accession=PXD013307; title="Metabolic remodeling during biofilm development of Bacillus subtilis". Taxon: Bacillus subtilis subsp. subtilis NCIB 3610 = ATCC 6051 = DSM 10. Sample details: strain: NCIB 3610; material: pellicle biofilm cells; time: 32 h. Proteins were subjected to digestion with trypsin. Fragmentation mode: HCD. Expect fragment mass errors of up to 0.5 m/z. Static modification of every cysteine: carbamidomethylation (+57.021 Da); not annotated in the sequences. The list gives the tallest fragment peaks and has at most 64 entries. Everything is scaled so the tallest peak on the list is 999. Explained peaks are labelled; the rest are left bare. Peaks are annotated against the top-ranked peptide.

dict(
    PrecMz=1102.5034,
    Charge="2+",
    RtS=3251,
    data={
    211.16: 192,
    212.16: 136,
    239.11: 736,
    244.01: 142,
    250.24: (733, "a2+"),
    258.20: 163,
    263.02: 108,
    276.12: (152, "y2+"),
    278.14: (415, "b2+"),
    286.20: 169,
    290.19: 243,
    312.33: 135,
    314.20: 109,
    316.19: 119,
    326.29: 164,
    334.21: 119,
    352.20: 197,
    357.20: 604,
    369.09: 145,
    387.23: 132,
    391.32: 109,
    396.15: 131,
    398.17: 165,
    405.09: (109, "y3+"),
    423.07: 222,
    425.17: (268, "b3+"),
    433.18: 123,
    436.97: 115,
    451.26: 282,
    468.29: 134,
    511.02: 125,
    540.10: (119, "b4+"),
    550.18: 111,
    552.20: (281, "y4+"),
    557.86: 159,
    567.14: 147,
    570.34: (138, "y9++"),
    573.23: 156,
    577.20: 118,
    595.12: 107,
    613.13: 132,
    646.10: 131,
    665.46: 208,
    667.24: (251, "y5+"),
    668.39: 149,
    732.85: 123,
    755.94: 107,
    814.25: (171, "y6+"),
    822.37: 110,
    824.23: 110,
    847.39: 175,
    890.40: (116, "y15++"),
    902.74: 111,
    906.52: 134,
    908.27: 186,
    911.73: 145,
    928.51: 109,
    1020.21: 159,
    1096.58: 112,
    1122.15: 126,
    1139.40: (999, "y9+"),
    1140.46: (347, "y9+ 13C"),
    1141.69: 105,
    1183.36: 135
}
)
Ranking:
1) NYFDQNGILPNNFDFEEK [0.99]
Theoretical neutral mass: 2202.9858 Da; Error: +2.9 ppm; From protein: Uncharacterized protein YfmG (yfmG, O34722); Protein positions: 171-188; Protein's organism: Bacillus subtilis; Neutral mass: 2202.992 Da